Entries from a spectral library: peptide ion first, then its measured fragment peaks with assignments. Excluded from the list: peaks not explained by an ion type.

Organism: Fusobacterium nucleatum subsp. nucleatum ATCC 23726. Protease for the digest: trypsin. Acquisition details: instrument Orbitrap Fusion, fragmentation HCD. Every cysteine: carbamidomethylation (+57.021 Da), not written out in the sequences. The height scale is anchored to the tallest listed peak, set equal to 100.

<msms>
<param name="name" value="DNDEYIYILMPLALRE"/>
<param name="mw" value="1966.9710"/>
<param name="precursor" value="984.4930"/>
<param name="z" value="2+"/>
<MZ>157.1338 185.1289 199.1809 211.1445 217.0825 227.1760 230.0778 245.0775 249.1604 277.1555 282.1822 287.1358 293.1142 298.2135 304.1627 327.0948 328.0786 345.1053 359.1210 390.2403 395.2669 408.1417 417.2472 446.1531 456.1378 457.1220 474.1483 488.2844 522.1845 609.2172 620.1863 637.2126 681.3948 698.4223 733.2726 750.2966 829.4636 896.3372 913.3614 942.5479 1055.6326 1218.6958 1331.7808 1494.8444</MZ>
<int>7 13 5 7 5 8 19 15 9 14 12 5 6 9 7 4 9 28 7 8 6 13 6 6 5 15 27 7 5 6 12 16 17 75 6 7 59 5 4 66 49 100 35 13</int>
<ann>"LA-CO internal" "LA internal" "IL-CO internal" "PL internal" "DE-CO internal" "IL internal" "b2" "DE internal" "YI-CO internal" "YI internal" "PLA internal" "y2-NH3" "EY internal" "LAL internal" "y2" "b3-H2O" "b3-NH3" "b3" "NDE internal" "IYI internal" "PLAL internal" "DEY internal" "y3" "a4" "b4-H2O" "b4-NH3" "b4" "y4" "NDEY internal" "a5" "b5-NH3" "b5" "y6-NH3" "y6" "b6-NH3" "b6" "y7" "b7-NH3" "b7" "y8" "y9" "y10" "y11" "y12"</ann>
</msms>
Confidence: 0.99

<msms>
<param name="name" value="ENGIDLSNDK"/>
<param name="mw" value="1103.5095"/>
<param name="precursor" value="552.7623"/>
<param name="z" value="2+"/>
<MZ>129.1023 130.0863 147.1129 216.0981 226.0826 244.0934 244.1295 262.1401 283.1042 286.1401 301.1147 316.1512 317.1097 359.1566 376.1834 446.1891 463.2156 576.2997 673.3163 674.3035 691.3267 804.4103 861.4319</MZ>
<int>100 18 38 24 26 7 7 22 33 13 7 4 6 10 19 10 54 30 9 5 76 5 17</int>
<ann>"y1-H2O" "y1-NH3" "y1" "a2" "b2-H2O" "b2" "y2-H2O" "y2" "b3-H2O" "GID internal" "b3" "DLS internal" "SND internal" "y3-NH3" "y3" "y4-NH3" "y4" "y5" "y6-H2O" "y6-NH3" "y6" "y7" "y8"</ann>
</msms>
Confidence: 0.99

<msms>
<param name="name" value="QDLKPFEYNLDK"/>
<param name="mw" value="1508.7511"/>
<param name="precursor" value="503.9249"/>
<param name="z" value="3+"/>
<MZ>129.1024 130.0864 136.0758 147.1129 226.0826 227.0666 244.0933 244.1296 262.1402 339.1671 343.1612 356.1946 373.2246 374.1716 375.2249 389.1460 407.1567 467.2613 468.2460 472.2410 489.2675 502.2663 513.2525 565.3002 651.2786 652.3314 712.3685 763.3674 781.3771 841.4106 928.4405 1025.4939</MZ>
<int>100 22 54 27 14 4 3 12 31 8 5 4 4 20 16 7 3 6 4 8 19 4 4 9 5 18 13 6 8 6 6 17</int>
<ann>"y1-H2O" "y1-NH3" "imm(Y)" "y1" "b2-H2O" "b2-NH3" "b2" "y2-H2O" "y2" "b3-H2O" "NLD internal" "b6-H2O++" "KPF internal" "PFE internal" "y3" "EYN-H2O internal" "EYN internal" "b4-H2O" "b4-NH3" "y4-NH3" "y4" "KPFE internal" "y8++" "b5-NH3" "PFEYN internal" "y5" "b6-NH3" "y6-H2O" "y6" "b7-NH3" "y7" "y8"</ann>
</msms>
Confidence: 0.99

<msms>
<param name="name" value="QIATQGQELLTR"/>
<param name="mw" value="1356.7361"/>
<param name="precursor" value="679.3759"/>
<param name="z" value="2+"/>
<MZ>145.0974 155.0818 158.0927 173.0924 175.1193 186.0878 197.1289 212.1033 214.1555 215.1394 224.1399 225.1240 227.1758 230.1140 242.1506 259.1409 276.1675 295.1775 296.1614 297.1203 313.1882 315.1306 372.2255 389.2520 396.2257 397.2091 463.7579 502.3365 613.3678 631.3796 670.3727 742.4145 759.4381 799.4349 816.4603 838.4064 926.5076 927.4943 944.5184 1027.5591 1028.5488 1045.5663 1098.5898 1099.5823 1116.6030 1229.6836</MZ>
<int>8 8 3 6 30 5 39 5 70 3 22 7 3 7 18 7 16 12 12 5 9 4 3 16 6 8 7 20 2 16 21 3 11 5 87 3 7 21 34 3 3 48 7 7 100 3</int>
<ann>"AT-CO internal" "AT-H2O internal" "y1-NH3" "AT internal" "y1" "QG internal" "LT-H2O internal" "TQ-H2O internal" "a2" "LT internal" "b2-H2O" "b2-NH3" "LL internal" "TQ internal" "b2" "y2-NH3" "y2" "b3-H2O" "b3-NH3" "GQE-H2O internal" "b3" "GQE internal" "y3-NH3" "y3" "b4-H2O" "b4-NH3" "y8-H2O++" "y4" "y5-H2O" "y5" "prec-H2O++" "y6-NH3" "y6" "y7-NH3" "y7" "b8-H2O" "y8-H2O" "y8-NH3" "y8" "y9-H2O" "y9-NH3" "y9" "y10-H2O" "y10-NH3" "y10" "y11"</ann>
</msms>
Confidence: 0.99